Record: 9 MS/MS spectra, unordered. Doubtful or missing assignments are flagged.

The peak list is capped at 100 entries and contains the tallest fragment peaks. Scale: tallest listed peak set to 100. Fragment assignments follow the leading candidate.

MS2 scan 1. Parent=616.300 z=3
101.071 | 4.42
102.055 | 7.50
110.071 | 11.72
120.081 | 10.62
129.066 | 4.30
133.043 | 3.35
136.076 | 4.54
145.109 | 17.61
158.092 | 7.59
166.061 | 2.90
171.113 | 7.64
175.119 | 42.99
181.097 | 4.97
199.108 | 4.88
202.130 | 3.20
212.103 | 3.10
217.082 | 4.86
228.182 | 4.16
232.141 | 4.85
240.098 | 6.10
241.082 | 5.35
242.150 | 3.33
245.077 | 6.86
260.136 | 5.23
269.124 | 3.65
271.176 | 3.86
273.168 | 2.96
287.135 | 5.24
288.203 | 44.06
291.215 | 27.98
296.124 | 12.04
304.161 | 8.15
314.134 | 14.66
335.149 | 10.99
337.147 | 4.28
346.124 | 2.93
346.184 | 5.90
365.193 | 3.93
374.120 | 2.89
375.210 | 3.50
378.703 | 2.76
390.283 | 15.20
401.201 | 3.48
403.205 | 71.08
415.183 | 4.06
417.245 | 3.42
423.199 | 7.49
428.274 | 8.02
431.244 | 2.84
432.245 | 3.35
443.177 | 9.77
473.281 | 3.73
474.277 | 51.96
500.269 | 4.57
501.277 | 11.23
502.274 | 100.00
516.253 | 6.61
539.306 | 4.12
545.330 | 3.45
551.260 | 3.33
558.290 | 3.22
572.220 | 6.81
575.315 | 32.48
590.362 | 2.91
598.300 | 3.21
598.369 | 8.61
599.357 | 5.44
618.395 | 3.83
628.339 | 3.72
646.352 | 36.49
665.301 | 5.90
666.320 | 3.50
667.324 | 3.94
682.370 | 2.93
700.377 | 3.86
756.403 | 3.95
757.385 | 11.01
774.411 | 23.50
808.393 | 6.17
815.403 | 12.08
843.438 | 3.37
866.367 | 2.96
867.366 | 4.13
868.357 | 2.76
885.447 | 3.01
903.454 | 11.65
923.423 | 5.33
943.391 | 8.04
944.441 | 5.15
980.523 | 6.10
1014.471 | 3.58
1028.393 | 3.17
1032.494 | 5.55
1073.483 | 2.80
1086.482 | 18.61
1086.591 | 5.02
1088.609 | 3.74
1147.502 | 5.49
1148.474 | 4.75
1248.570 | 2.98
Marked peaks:
- 175.119: y1
- 304.161: y2
- 417.245: y3
- 575.315: y5
- 646.352: y6
- 774.411: y7
- 903.454: y8
- 1032.494: y9
- 1248.570: y11
- 232.141: b1
- 346.184: b3
- 403.205: b4
- 502.274: b5
- 700.377: b7
- 815.403: b8
- 944.441: b9
- 1073.483: b10
- 158.092: y1-NH3
- 287.135: y2-NH3
- 558.290: y5-NH3
- 628.339: y6-H2O
- 756.403: y7-H2O
- 757.385: y7-NH3
- 378.703: y7-H2O^2
- 885.447: y8-H2O
- 682.370: b7-H2O
- 375.210: a4
- 474.277: a5
- 171.113: int. GL
- 181.097: int. PT-H2O
- 199.108: int. PT
- 217.082: int. TD
- 245.077: int. DE
- 296.124: int. PTD-H2O
- 314.134: int. PTD
- 346.124: int. TDE
- 374.120: int. DEE
- 401.201: int. TGLE
- 443.177: int. PTDE
- 572.220: int. PTDEE
- 101.071: immonium Q
- 102.055: immonium E
- 145.109: whole tag
Possible sequences:
- [+144.1021]-SGGGVPTDEEQATGLER (confidence 99%)
Calculated monoisotopic mass: 1845.8826 Da
Cleavage: one end was not made by the enzyme

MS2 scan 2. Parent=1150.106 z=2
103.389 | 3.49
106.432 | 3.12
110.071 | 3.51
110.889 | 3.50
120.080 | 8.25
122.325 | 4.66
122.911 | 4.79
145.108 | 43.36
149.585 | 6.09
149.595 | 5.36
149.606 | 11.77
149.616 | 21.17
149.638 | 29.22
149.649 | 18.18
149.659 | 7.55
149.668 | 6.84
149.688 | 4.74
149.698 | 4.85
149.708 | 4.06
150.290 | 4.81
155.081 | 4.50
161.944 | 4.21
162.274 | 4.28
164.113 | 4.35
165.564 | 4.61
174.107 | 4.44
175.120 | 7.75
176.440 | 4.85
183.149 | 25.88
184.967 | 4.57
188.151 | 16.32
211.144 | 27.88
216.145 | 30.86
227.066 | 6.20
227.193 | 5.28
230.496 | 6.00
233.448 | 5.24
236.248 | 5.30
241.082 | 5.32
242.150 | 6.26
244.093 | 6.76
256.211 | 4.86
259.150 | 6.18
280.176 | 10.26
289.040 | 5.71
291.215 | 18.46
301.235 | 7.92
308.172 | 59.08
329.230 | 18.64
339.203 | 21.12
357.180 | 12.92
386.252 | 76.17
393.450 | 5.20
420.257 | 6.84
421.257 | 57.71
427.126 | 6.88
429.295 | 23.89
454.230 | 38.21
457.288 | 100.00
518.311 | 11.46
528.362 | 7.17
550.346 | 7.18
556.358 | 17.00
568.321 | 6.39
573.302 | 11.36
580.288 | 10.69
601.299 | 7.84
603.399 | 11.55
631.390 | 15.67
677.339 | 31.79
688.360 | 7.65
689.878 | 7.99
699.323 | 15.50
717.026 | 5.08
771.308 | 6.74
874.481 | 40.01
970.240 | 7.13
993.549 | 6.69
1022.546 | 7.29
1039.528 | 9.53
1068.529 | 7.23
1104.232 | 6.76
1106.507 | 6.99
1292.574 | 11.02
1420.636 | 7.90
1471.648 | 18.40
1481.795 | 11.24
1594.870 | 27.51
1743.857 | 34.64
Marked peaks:
- 291.215: y1
- 420.257: y2
- 580.288: y3
- 677.339: y4
- 1292.574: y9
- 1420.636: y10
- 1743.857: y13
- 216.145: b1
- 329.230: b2
- 386.252: b3
- 457.288: b4
- 556.358: b5
- 188.151: a1
- 301.235: a2
- 429.295: a4
- 528.362: a5
- 242.150: int. IGA
- 145.108: whole tag
Possible sequences:
- [+144.1021]-AIGAVPLIQGEYMIPC[+57.0215]EK[+144.1021], carrying a sodium ion in place of a proton (+21.982 Da) at an undetermined site (confidence 90%)

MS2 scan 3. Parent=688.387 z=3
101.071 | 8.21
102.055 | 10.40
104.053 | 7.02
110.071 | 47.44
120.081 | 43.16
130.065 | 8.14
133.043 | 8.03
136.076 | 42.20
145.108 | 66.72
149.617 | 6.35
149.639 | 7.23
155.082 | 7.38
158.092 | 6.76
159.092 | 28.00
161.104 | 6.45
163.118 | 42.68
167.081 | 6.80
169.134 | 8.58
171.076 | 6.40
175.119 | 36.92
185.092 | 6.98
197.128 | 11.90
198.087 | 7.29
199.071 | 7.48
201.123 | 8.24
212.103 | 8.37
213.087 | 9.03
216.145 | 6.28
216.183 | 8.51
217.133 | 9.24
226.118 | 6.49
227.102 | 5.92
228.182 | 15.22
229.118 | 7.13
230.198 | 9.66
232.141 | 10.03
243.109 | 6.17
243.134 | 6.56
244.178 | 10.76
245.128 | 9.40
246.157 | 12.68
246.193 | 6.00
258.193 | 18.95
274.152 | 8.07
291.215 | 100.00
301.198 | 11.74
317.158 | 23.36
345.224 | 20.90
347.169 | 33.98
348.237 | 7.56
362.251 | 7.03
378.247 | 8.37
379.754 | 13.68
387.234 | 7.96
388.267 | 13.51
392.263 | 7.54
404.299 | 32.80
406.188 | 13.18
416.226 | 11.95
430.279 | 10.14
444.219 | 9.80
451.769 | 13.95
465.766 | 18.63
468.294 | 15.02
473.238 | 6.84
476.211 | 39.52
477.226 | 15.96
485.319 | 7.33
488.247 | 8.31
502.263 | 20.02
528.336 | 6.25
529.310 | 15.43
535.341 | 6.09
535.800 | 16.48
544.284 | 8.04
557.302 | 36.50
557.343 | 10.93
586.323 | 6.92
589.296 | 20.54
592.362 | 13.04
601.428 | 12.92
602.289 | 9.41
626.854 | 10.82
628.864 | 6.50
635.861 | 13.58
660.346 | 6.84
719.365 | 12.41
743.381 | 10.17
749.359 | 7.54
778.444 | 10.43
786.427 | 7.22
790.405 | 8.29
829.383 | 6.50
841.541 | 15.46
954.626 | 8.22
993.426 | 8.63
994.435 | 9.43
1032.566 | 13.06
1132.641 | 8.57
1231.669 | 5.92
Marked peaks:
- 291.215: y1
- 404.299: y2
- 535.341: y3
- 592.362: y4
- 778.444: y5
- 1132.641: y9
- 317.158: b2
- 416.226: b3
- 544.284: b4
- 465.766: b6^2
- 586.323: b9^2
- 101.071: immonium Q
- 104.053: immonium M
- 159.092: immonium W
- 145.108: whole tag
Possible sequences:
- [+144.1021]-GDVQNK[+144.1021]PSGLWGMLK[+144.1021] with an M+1 precursor (confidence 99%)
Calculated monoisotopic mass: 2061.1407 Da
Protein match: Golgi pH regulator (Gpr89, Q8BS95)
Position in protein: 218-232
Taxon: Mus musculus

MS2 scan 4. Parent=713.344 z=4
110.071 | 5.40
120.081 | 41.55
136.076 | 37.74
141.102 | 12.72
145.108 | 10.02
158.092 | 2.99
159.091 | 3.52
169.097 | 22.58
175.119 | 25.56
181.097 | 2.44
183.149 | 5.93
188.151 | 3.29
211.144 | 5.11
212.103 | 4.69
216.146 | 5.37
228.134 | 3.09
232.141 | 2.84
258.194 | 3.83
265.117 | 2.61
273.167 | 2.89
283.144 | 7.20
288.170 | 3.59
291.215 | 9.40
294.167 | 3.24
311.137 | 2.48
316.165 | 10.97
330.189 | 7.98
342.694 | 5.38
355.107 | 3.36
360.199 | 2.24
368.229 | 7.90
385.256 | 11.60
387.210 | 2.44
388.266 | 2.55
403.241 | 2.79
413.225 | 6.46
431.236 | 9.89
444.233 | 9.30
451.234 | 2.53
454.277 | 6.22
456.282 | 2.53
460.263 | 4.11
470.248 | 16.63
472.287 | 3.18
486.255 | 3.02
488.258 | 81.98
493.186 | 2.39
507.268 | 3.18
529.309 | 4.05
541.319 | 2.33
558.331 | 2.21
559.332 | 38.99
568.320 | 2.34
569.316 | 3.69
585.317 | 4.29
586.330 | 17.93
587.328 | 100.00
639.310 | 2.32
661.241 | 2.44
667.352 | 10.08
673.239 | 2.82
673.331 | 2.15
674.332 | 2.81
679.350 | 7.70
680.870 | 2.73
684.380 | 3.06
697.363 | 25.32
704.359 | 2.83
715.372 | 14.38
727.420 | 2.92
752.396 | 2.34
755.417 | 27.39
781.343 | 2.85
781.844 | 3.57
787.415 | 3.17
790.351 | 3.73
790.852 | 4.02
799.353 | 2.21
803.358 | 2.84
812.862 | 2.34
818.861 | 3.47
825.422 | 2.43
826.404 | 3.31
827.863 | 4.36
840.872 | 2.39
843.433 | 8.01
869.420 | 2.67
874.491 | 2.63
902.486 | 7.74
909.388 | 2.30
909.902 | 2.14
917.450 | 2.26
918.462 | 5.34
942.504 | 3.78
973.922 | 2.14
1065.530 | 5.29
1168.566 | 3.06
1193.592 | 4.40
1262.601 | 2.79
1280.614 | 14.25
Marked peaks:
- 175.119: y1
- 273.167: b1
- 360.199: b2
- 684.380: b5
- 342.694: b5^2
- 755.417: b6
- 158.092: y1-NH3
- 667.352: b5-NH3
- 825.422: b7-NH3
- 413.225: b7-NH3^2
- 790.351: b14-NH3^2
- 110.071: immonium H
- 136.076: immonium Y
- 145.108: whole tag
- 790.852: b14-NH3^2 isotope
Possible sequences:
- [+144.1021]-QSPARASMASQSSYC[+57.0215]YSSRHSSLR with an M+2 precursor (confidence 35%)

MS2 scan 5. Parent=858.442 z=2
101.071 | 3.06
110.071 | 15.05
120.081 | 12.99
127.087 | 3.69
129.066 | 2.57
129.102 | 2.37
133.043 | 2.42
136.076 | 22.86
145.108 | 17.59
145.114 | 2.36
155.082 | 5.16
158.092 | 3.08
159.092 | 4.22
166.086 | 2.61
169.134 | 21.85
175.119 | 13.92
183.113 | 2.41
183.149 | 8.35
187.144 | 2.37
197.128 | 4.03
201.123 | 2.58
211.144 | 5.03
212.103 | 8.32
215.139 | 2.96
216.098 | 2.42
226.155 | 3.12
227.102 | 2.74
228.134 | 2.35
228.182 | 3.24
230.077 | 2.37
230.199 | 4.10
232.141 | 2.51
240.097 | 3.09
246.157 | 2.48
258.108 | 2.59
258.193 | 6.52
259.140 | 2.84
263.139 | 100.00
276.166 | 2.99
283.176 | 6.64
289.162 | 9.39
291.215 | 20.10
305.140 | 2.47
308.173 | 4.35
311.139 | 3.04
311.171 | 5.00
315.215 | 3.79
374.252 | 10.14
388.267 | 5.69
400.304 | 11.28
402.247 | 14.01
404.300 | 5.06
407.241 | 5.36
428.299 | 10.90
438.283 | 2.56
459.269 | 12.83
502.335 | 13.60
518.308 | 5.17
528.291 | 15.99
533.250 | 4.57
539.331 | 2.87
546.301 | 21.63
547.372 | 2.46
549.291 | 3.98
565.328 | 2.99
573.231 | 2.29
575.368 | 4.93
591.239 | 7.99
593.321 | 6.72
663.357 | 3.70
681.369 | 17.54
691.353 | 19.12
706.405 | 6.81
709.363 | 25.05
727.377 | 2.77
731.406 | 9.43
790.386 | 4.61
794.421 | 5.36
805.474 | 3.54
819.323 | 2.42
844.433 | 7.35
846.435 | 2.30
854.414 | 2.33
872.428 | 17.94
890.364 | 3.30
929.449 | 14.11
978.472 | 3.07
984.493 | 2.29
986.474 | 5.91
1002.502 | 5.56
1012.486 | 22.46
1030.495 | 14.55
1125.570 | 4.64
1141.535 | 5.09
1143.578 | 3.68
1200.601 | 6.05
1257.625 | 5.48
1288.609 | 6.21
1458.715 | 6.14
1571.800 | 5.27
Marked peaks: none
Possible sequences: none found

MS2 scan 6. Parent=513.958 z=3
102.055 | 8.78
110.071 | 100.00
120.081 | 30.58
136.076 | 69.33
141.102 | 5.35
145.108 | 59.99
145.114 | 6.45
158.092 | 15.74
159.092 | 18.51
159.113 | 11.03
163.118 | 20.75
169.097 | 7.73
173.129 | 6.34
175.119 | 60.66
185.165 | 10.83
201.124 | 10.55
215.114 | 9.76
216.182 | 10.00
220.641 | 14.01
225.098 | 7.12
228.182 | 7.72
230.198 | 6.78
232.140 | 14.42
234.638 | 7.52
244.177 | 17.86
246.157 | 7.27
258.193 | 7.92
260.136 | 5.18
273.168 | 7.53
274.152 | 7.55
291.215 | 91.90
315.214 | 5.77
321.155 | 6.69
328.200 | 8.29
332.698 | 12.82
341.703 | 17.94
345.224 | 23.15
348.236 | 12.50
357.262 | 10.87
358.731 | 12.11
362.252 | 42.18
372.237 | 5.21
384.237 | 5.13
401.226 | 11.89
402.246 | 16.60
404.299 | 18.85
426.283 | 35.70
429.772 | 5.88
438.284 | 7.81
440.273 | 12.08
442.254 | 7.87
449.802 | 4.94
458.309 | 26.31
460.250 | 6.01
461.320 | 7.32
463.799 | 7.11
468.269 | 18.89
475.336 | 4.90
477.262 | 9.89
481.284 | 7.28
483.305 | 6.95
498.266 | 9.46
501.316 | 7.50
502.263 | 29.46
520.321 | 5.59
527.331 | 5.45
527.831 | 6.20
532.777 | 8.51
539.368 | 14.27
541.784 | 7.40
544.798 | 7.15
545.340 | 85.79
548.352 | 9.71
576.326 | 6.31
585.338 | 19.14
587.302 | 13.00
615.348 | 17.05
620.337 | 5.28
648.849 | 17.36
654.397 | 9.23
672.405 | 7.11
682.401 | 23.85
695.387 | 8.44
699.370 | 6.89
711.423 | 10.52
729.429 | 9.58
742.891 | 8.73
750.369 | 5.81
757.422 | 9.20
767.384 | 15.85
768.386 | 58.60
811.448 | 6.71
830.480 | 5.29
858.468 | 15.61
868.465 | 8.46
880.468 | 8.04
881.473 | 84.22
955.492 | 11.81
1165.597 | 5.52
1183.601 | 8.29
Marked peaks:
- 175.119: y1
- 232.140: y2
- 345.224: y3
- 458.309: y4
- 545.340: y5
- 682.401: y6
- 341.703: y6^2
- 811.448: y7
- 868.465: y8
- 1183.601: y11
- 648.849: y12^2
- 244.177: b1
- 357.262: b2
- 672.405: b5
- 729.429: b6
- 858.468: b7
- 498.266: b8^2
- 541.784: b9^2
- 158.092: y1-NH3
- 215.114: y2-NH3
- 328.200: y3-NH3
- 527.331: y5-H2O
- 332.698: y6-H2O^2
- 1165.597: y11-H2O
- 426.283: b3-H2O
- 539.368: b4-H2O
- 654.397: b5-H2O
- 711.423: b6-H2O
- 532.777: b9-H2O^2
- 216.182: a1
- 830.480: a7
- 102.055: immonium E
- 110.071: immonium H
- 145.108: whole tag
Possible sequences:
- [+144.1021]-VISLS[+27.9949]GEHSIIGR (confidence 55%)
- [+144.1021]-VIS[+27.9949]LSGEHSIIGR (confidence 30%)
Same sequence; the site is what is uncertain.
Protein match: Superoxide dismutase [Cu-Zn] (Sod1, P08228)
Position in protein: 104-116
Taxon: Mus musculus

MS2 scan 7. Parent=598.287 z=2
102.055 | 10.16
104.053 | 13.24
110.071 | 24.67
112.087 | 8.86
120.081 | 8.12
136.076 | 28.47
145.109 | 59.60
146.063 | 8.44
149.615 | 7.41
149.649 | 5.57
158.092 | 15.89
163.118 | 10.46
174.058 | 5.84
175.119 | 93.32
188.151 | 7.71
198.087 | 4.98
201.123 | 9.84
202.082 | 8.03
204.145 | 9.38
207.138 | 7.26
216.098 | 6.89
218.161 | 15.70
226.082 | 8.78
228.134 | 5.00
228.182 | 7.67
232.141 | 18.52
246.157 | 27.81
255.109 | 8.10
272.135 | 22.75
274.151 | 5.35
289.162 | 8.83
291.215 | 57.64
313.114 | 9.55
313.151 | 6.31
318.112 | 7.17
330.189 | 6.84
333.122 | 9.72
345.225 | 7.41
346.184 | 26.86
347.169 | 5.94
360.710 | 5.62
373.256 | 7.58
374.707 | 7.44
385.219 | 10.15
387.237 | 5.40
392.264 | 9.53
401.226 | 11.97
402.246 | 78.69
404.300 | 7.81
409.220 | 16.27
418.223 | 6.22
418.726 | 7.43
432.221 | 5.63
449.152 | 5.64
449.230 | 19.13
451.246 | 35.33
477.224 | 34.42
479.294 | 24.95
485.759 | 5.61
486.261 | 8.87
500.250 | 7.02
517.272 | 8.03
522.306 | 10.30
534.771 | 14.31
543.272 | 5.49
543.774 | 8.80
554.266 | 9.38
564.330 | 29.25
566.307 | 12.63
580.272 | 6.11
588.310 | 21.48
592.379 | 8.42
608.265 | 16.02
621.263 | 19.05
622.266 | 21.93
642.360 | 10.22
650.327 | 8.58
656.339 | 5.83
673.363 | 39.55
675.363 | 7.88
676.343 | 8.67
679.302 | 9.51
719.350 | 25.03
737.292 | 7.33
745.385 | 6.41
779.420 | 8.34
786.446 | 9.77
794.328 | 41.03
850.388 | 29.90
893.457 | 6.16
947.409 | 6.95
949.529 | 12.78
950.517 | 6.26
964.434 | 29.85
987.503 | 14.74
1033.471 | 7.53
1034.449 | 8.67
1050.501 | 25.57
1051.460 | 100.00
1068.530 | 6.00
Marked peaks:
- 175.119: y1
- 289.162: y2
- 402.246: y3
- 517.272: y4
- 588.310: y5
- 719.350: y6
- 850.388: y7
- 964.434: y8
- 232.141: b1
- 346.184: b2
- 477.224: b3
- 608.265: b4
- 679.302: b5
- 794.328: b6
- 158.092: y1-NH3
- 272.135: y2-NH3
- 385.219: y3-NH3
- 500.250: y4-NH3
- 947.409: y8-NH3
- 204.145: a1
- 449.230: a3
- 580.272: a4
- 318.112: int. MAD
- 449.152: int. MMAD
- 104.053: immonium M
- 112.087: immonium R-NH3
- 145.109: whole tag
Possible sequences:
- [+144.1021]-SNMMADINR (confidence 99%)
Calculated monoisotopic mass: 1194.5607 Da
Protein match: Flavin-containing monooxygenase (Gm4846, B2RWH8)
Position in protein: 402-410
Taxon: Mus musculus
Cleavage: one end was not made by the enzyme

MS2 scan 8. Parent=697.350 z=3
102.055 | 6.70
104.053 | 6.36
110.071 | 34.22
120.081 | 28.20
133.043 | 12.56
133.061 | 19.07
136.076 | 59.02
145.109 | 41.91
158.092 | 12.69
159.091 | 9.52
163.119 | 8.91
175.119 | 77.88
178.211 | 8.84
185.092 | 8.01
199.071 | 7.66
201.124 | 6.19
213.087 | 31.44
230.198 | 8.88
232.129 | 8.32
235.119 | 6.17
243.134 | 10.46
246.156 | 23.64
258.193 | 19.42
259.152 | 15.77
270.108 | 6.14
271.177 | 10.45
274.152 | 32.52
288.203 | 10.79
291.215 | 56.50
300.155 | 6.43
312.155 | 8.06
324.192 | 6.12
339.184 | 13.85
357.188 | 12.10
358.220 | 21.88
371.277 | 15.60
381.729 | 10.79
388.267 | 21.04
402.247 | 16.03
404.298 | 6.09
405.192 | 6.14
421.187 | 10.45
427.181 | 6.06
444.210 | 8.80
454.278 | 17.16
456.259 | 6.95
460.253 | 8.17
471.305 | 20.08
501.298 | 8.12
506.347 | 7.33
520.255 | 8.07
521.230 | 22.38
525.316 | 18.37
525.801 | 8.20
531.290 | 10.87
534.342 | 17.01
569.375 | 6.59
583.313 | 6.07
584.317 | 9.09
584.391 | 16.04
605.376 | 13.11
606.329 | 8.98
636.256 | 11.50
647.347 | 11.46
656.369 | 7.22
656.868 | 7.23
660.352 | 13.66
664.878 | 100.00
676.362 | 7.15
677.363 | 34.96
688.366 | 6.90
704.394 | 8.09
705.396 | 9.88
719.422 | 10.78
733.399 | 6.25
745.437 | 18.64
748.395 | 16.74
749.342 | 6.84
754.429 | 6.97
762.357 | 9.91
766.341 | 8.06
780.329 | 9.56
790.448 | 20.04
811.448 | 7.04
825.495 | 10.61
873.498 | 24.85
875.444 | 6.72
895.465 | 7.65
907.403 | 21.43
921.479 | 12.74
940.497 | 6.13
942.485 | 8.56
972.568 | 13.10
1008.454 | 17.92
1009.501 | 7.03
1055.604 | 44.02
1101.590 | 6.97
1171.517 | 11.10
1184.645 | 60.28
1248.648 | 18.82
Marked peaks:
- 175.119: y1
- 246.156: y2
- 647.347: y6
- 748.395: y7
- 895.465: y8
- 1009.501: y9
- 258.193: b1
- 371.277: b2
- 534.342: b3
- 605.376: b4
- 719.422: b5
- 158.092: y1-NH3
- 230.198: a1
- 506.347: a3
- 102.055: immonium E
- 120.081: immonium F
- 133.043: immonium C(cam)
- 136.076: immonium Y
- 145.109: whole tag
Possible sequences:
- [+144.1021]-LIYANEC[+57.0215]ANFTTNVSAR with an M+2 precursor (confidence 99%)
Calculated monoisotopic mass: 2087.0228 Da
Protein match: Ankyrin-1 (Ank1, Q02357)
Position in protein: 1190-1206
Taxon: Mus musculus

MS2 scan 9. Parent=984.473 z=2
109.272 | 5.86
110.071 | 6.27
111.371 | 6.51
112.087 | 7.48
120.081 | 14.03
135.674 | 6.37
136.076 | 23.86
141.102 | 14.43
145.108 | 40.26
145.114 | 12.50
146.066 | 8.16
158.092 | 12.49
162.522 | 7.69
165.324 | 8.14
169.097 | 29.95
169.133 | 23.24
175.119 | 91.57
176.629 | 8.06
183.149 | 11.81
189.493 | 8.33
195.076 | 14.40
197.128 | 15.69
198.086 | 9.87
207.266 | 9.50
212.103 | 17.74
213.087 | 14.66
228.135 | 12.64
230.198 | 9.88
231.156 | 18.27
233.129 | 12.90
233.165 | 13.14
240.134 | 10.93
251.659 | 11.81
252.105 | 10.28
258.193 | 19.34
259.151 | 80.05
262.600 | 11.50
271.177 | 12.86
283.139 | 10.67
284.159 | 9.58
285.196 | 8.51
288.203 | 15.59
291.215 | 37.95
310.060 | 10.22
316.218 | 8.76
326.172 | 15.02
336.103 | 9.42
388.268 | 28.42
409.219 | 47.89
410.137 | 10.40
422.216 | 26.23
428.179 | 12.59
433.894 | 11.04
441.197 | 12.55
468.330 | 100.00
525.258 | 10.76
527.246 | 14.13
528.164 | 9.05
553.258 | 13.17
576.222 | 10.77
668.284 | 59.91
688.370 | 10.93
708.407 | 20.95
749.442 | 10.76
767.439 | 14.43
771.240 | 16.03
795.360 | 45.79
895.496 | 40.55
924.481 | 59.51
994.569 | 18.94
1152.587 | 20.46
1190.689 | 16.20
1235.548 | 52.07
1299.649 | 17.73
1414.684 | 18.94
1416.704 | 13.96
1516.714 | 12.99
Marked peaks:
- 175.119: y1
- 288.203: y2
- 708.407: y6
- 924.481: y8
- 1152.587: y10
- 1299.649: y11
- 1414.684: y12
- 259.151: b1
- 422.216: b2
- 553.258: b3
- 668.284: b4
- 158.092: y1-NH3
- 271.177: y2-NH3
- 231.156: a1
- 525.258: a3
- 410.137: int. YMD
- 112.087: immonium R-NH3
- 120.081: immonium F
- 136.076: immonium Y
- 145.108: whole tag
Possible sequences:
- [+144.1021]-NYMDFLDSETATFIR with an M+1 precursor (confidence 99%)
Calculated monoisotopic mass: 1965.9264 Da
Protein match: Elongator complex protein 1 (Elp1, Q7TT37)
Position in protein: 1120-1134
Taxon: Mus musculus

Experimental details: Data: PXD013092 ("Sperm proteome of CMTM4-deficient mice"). The sample was obtained from Mus musculus. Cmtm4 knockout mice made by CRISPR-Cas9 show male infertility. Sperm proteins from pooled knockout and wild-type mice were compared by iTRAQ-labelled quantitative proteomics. Conditions of this sample: material: sperm; itraq mix: Cmtm4 knockout and wild type. Proteins were cut into peptides with trypsin. The measurements were made on Q Exactive.